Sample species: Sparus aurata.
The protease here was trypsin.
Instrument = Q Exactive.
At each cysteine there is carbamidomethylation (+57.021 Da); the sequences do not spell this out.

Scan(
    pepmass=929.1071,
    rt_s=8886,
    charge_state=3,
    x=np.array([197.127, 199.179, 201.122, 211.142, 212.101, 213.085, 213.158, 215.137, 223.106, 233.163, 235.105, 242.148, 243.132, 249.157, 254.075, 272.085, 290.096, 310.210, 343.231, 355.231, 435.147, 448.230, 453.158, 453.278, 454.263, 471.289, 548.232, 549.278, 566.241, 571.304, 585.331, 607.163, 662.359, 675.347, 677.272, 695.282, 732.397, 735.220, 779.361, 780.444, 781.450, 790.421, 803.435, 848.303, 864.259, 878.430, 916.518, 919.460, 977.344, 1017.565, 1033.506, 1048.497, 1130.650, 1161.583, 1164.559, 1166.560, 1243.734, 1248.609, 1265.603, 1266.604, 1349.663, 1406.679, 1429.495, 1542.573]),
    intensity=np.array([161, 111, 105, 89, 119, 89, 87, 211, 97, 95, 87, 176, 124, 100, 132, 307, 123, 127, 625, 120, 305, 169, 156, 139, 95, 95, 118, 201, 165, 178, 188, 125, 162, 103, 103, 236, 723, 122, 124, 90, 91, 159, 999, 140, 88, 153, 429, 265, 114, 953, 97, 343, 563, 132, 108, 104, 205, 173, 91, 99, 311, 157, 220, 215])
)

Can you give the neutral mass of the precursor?
2784.299 Da, which is the difference m/z − 1.00728 multiplied by 3.

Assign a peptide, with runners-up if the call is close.
DSSYLESDCDEQLLITIAFNQPVK (0.90)

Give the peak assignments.
343.231 → y3
471.289 → y4
585.331 → y5
732.397 → y6
803.435 → y7
916.518 → y8
1017.565 → y9
1130.650 → y10
1243.734 → y11
1248.609 → y21²⁺
290.096 → b3
453.158 → b4
566.241 → b5
695.282 → b6
1429.495 → b12
1542.573 → b13
453.278 → y4-H2O
454.263 → y4-NH3
272.085 → b3-H2O
435.147 → b4-H2O
548.232 → b5-H2O
677.272 → b6-H2O
197.127 → int. PV
215.137 → int. IT
242.148 → int. QL
243.132 → int. LE
355.231 → int. QLL

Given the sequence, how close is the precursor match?
The error is -6.1 ppm relative to the theoretical m/z of 929.1127.

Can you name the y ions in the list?
y3, y4, y5, y6, y7, y8, y9, y10, y11 and y21.

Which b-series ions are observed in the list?
b3, b4, b5, b6, b12 and b13.

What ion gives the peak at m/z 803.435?
You are looking at y7 at m/z 803.435, which corresponds to the last 7 residues (AFNQPVK), charge 1+.